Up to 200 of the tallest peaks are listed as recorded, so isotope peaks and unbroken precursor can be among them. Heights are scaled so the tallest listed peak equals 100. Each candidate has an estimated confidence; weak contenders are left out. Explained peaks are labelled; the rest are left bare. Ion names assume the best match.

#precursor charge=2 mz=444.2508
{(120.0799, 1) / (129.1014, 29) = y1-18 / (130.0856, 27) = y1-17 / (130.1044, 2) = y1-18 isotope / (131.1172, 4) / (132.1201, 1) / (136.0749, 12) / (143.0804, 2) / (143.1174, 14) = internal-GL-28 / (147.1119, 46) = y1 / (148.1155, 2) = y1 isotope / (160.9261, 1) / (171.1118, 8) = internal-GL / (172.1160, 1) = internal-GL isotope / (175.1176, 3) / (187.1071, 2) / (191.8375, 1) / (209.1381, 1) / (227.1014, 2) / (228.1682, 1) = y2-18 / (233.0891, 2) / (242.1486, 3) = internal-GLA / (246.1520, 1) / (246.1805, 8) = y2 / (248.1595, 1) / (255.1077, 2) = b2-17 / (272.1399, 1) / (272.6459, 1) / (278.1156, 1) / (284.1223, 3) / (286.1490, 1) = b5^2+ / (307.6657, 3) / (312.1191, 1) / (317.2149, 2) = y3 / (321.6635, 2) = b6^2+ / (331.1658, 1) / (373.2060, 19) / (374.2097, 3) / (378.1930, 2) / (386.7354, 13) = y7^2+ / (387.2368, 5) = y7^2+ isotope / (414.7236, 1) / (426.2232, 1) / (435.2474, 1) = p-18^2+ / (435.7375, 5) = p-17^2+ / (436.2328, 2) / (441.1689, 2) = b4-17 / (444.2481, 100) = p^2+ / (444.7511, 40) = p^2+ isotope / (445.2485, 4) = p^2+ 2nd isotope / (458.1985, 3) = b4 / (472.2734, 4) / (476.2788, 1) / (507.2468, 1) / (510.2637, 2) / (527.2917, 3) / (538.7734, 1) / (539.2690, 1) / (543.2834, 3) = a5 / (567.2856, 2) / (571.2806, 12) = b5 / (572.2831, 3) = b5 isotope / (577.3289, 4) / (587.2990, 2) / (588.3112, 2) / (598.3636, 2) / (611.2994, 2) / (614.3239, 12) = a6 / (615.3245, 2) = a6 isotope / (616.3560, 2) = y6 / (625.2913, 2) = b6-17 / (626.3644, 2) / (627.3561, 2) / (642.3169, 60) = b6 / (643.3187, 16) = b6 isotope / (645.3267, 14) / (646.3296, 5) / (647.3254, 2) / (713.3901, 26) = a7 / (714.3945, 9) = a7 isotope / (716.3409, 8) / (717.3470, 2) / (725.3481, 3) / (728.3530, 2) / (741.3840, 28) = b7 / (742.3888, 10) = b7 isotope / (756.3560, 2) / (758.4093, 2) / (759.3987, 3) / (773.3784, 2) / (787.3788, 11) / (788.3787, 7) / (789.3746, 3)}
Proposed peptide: DREGLAVK (firm, 99%)
Elemental formula: C37H66N12O13
Calculated mass: 886.4872 Da
Precursor mass error: -0.2 ppm
Bonds covered: 6 of 7
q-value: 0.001
Organism: Caenorhabditis elegans
Neutral mass: 886.487 Da
Residues whose order the peaks leave open: E3-G4

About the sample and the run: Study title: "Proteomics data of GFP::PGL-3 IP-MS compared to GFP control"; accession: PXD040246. Sampled organism(s): Caenorhabditis elegans. Enzyme used for proteolysis: trypsin. Spectra were recorded on Orbitrap Exploris 480 using HCD fragmentation.